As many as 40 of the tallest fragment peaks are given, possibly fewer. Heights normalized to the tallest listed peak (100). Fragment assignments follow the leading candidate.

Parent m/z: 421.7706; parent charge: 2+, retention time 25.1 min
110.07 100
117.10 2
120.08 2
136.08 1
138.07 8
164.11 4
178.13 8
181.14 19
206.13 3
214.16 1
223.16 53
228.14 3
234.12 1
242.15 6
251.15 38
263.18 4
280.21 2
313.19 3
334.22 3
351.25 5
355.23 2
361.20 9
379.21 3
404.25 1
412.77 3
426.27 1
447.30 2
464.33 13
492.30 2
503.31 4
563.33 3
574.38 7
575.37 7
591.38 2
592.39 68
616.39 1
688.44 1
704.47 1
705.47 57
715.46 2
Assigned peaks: 181.14 [y1 +R[+6.0201]], 280.21 [y2 +V], 351.25 [y3 +A], 464.33 [y4 +L], 592.39 [y5 +Q], 705.47 [y6 +L], 251.15 [b2 +HL], 379.21 [b3 +Q], 492.30 [b4 +L], 563.33 [b5 +A], 164.11 [y1-NH3], 263.18 [y2-NH3], 334.22 [y3-NH3], 447.30 [y4-NH3], 575.37 [y5-NH3], 688.44 [y6-NH3], 361.20 [b3-H2O], 223.16 [a2], 412.77 [parent-H2O²⁺], 214.16 [LQ-CO internal], 242.15 [LQ internal], 313.19 [QLA internal], 355.23 [LQL internal], 426.27 [LQLA internal], 110.07 [imm. H]
Best match: HLQLAVR[+6.0201] (confidence 0.99)
Mass error: +4.4 ppm; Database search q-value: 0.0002; Protein's organism: Homo sapiens; Observed mass: 841.527 Da

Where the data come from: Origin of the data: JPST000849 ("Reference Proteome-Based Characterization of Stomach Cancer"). Organism of origin: Homo sapiens. Sample details: strain: SNU-16; material: cells; health: stomach cancer; fraction: fraction 6. Protein cleavage by trypsin. Instrument = Q Exactive; fragmentation = HCD.